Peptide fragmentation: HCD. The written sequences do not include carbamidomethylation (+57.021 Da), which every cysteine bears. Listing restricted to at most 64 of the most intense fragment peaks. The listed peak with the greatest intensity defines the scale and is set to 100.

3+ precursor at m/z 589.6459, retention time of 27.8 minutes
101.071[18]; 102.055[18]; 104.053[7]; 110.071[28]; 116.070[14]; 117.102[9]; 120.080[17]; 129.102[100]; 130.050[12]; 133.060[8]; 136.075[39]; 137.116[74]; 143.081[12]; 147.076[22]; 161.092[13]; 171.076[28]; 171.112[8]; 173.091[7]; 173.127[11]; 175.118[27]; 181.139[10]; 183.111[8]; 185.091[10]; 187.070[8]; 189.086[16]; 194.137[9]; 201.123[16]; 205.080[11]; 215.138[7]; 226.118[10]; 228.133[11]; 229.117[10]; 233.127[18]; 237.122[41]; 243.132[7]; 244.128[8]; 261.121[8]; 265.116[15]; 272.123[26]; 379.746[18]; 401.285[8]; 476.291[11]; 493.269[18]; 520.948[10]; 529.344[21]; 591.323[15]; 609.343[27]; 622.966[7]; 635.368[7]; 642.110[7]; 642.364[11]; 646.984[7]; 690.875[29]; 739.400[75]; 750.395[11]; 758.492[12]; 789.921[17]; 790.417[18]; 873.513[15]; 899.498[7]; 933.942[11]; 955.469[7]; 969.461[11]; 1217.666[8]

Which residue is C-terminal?
It is arginine (R).

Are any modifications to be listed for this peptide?
None to report.

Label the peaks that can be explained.
101.071 -> Imm-Q; 102.055 -> Imm-E; 136.075 -> Imm-Y; 161.092 -> a_2; 171.076 -> b_2-H2O; 175.118 -> y_1; 189.086 -> b_2; 272.123 -> b_3-H2O; 379.746 -> y_6++; 401.285 -> y_3; 493.269 -> y_12+++; 529.344 -> y_4; 609.343 -> y_10++; 690.875 -> y_11++; 739.400 -> y_12++; 758.492 -> y_6; 789.921 -> y_13++; 790.417 -> y_13++ iso1; 873.513 -> y_7

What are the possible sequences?
STTPYSEKDTKQILR (prob. 99%)